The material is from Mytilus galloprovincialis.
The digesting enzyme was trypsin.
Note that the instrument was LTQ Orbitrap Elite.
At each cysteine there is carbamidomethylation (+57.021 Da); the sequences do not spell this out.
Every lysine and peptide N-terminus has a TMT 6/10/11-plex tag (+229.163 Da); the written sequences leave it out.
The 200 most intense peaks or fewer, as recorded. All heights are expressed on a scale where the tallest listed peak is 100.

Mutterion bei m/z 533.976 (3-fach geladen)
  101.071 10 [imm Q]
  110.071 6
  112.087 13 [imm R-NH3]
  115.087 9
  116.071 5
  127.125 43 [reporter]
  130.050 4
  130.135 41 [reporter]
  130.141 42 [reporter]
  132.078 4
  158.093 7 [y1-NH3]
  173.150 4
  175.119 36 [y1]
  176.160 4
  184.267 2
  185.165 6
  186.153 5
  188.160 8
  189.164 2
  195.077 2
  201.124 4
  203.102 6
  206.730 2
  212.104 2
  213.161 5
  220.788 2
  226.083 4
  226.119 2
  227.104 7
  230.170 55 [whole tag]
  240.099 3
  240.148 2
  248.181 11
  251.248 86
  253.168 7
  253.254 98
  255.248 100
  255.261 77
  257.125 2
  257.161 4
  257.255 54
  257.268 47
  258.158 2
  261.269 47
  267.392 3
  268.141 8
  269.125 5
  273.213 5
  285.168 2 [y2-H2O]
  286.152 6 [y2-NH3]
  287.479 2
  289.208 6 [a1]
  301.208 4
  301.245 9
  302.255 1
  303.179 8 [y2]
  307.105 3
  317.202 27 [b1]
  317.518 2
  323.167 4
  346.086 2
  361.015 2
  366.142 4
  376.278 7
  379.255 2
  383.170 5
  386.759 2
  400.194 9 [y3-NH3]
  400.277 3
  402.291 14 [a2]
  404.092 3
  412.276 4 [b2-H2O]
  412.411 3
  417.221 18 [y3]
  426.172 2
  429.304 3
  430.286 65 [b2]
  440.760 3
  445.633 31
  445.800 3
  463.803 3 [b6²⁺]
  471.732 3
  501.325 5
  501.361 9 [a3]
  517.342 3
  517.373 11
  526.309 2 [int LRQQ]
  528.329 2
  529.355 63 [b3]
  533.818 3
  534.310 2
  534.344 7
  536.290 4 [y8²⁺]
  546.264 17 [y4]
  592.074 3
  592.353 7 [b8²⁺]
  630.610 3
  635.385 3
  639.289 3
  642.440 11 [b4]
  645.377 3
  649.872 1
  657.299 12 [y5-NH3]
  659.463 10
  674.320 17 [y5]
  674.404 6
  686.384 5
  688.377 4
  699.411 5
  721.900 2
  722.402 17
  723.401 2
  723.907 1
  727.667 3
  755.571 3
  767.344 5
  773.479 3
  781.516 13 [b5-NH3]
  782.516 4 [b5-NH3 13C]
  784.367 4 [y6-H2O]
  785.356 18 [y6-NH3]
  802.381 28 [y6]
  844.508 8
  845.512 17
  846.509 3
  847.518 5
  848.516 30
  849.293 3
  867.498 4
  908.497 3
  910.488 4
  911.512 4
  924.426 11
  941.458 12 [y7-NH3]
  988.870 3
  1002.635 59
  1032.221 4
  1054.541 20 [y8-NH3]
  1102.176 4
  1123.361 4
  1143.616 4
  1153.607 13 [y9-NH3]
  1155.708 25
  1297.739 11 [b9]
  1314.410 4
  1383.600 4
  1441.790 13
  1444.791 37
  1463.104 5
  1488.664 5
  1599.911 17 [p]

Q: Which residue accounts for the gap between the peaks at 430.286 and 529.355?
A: It works out to 99.069, which fits valine (V) (residue mass 99.068).

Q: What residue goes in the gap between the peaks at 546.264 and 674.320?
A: The interval measures 128.056 and matches glutamine (Q), residue mass 128.059.

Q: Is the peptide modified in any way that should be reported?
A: No, none to report.

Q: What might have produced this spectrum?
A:
- SIVLRQQENQR, 0.99

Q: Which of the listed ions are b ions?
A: b1, b2, b3, b4, b6, b8 and b9.

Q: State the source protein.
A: Vitellogenin (MGAL_10B083961, A0A8B6F3S5), residues 1432 to 1442.

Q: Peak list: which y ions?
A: y1, y2, y3, y4, y5, y6 and y8.

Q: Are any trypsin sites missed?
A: The peptide has 1, after R5.